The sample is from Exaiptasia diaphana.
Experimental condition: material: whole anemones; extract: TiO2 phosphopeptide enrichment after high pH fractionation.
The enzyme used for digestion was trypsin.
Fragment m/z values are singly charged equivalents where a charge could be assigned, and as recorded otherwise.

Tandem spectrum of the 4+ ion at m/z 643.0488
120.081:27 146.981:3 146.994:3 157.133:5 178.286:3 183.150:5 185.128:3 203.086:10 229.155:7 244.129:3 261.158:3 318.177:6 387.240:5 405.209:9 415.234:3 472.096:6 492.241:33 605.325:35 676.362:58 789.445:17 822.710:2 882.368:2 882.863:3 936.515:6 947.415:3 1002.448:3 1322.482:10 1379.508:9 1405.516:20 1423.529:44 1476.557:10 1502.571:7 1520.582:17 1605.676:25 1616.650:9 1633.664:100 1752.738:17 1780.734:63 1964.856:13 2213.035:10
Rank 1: NGANPLAEDDTGETPLFIAISSGNK + a calcium ion in place of two protons (+37.947 Da) (site open)
Reliability: strong, 90%
Source protein: Uncharacterized protein (A0A913WVZ9) | Protein positions: 66-90
Peak identities:
* 120.081 = F immonium
* 157.133 = int. LA-CO
* 185.128 = int. LA
* 244.129 = y2-NH3
* 261.158 = y2
* 318.177 = y3
* 405.209 = y4
* 492.241 = y5
* 605.325 = y6
* 676.362 = y7
* 789.445 = y8
* 936.515 = y9
* 1322.482 = b13
* 1405.516 = b14-H2O
* 1423.529 = b14
* 1502.571 = b15-H2O
* 1520.582 = b15
* 1605.676 = a16
* 1616.650 = b16-NH3
* 1633.664 = b16
* 1752.738 = a17
* 1780.734 = b17
* 1964.856 = b19
* 2213.035 = y21